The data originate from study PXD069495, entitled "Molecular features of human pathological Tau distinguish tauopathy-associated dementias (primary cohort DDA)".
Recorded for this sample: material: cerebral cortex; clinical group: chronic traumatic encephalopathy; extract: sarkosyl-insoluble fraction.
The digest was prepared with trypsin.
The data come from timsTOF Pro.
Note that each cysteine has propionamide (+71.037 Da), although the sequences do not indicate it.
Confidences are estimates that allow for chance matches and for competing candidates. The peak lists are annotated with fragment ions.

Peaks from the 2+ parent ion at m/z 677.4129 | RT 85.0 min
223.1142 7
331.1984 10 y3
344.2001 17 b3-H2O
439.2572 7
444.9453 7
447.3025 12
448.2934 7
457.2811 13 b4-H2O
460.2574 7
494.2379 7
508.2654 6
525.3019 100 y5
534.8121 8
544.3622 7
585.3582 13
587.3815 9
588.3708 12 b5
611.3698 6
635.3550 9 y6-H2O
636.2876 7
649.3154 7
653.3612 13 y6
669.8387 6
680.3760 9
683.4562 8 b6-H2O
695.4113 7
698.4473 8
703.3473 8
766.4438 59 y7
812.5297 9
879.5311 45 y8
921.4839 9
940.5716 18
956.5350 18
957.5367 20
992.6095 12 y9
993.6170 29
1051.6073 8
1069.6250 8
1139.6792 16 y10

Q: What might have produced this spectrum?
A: {"LTFLLLQPPSPK": 0.99}

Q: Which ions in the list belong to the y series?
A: y3, y5, y6, y7, y8, y9 and y10.

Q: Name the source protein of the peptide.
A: WD repeat-containing protein 7 (WDR7, Q9Y4E6), residues 1179 to 1190.